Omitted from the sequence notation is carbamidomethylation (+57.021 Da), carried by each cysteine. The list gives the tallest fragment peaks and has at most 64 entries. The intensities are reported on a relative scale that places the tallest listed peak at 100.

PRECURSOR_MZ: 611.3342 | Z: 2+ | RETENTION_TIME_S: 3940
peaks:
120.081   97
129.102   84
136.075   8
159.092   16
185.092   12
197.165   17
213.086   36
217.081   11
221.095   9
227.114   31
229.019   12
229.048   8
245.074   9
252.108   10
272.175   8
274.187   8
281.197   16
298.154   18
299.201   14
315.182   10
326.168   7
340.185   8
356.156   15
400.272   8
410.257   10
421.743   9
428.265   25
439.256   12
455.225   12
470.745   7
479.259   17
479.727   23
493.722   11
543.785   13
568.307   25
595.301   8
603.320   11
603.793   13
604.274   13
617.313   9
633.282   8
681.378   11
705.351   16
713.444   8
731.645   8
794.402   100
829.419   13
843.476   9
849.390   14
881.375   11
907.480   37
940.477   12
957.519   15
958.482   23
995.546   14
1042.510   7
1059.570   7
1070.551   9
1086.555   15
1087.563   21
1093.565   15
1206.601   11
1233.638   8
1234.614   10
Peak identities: y2 (227.11); y3 (356.16); y4 (455.23); y5 (568.31); y7 (794.40); y8 (907.48); y9 (1093.57); b2 (315.18); b3 (428.27); b8 (995.55); b2-NH3 (298.15); b3-H2O (410.26); a3 (400.27); internal LPE (340.19); internal PELV (439.26); internal LVEH (479.26); internal PELVEH (705.35); imm(W) (159.09)
Assignment: KWLPELVEHA, almost certain
Modified residues: none
Error: -1.2 ppm
Bond coverage: 7 of 9
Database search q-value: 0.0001
From protein: Methylmalonate-semialdehyde/malonate-semialdehyde dehydrogenase [acylating], mitochondrial (ALDH6A1, Q02252)
Residues whose order the peaks leave open: P4-E5, H9-A10

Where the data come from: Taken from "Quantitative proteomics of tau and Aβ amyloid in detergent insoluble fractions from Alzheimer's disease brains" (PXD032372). Species sampled: Homo sapiens. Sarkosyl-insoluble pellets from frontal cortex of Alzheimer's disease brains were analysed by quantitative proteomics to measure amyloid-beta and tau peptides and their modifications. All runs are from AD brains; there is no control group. Sample conditions: material: frontal cortex; clinical group: Alzheimer's disease. Proteins were proteolysed with Lys-N. Peptides were fragmented with HCD and the spectra were recorded on Orbitrap Eclipse.